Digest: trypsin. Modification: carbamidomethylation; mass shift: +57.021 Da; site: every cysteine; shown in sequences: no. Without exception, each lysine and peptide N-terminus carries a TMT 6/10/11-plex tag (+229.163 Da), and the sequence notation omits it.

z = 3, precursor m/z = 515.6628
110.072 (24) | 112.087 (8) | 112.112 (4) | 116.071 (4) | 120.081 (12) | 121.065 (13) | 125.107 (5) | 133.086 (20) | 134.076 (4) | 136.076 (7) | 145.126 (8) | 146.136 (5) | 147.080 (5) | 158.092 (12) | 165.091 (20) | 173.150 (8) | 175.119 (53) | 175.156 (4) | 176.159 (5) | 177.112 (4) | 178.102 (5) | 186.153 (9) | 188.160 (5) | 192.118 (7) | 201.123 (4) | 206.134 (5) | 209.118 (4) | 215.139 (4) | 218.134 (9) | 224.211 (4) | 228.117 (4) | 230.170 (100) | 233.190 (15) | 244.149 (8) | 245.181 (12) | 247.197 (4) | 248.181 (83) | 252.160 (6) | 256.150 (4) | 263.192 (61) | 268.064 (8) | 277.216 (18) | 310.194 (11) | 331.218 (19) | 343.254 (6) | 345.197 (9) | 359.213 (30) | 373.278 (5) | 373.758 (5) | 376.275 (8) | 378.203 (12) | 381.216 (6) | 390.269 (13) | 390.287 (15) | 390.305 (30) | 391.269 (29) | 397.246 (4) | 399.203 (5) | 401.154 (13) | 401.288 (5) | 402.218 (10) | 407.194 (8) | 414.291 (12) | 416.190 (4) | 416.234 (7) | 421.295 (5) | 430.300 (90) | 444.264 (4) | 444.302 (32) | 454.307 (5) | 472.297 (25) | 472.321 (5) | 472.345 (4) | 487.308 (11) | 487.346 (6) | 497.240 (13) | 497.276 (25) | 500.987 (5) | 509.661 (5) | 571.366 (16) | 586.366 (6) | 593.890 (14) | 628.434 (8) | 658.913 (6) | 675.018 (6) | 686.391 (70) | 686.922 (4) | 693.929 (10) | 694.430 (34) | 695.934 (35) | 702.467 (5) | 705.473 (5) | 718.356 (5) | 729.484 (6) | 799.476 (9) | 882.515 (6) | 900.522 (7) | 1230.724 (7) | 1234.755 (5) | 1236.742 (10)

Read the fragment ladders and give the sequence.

Precursor m/z 515.6628 at 3+ works out to 1543.967 Da neutral mass.

Here is the b series, read from the N-terminus and starting from a proton (1.007):
b1 359.213: +358.206 = E with the terminal +229.16
b2 472.297: +113.084 = L/I
b3 571.366: +99.069 = V
b4 686.391: +115.025 = D
b5 799.476: +113.085 = L/I
b6 900.522: +101.046 = T
What remains between the final b ion and the whole peptide (MH+, less water)? 626.44 = a gap that this step does not resolve

Putting the steps together: ELVDLT{626.44}. This is not a full sequence. Leu and Ile weigh the same, so both are written L.

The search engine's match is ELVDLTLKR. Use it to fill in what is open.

626.44 Da is LK[+229.1629]R, whose residues add up to 626.443.
Peptide mass: 1543.970 Da (calculated).

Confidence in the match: 99%
Peak identities:
m/z 175.12: y1
m/z 373.76: y4^2+
m/z 430.30: y5^2+
m/z 593.89: y8^2+
m/z 359.21: b1
m/z 472.30: b2
m/z 571.37: b3
m/z 686.39: b4
m/z 799.48: b5
m/z 900.52: b6
m/z 158.09: y1-NH3
m/z 628.43: y3-NH3
m/z 729.48: y4-NH3
m/z 421.30: y5-H2O^2+
m/z 882.52: b6-H2O
m/z 331.22: a1
m/z 444.30: a2
m/z 509.66: p-H2O^3+
m/z 112.09: Imm-R-NH3
m/z 230.17: intact tag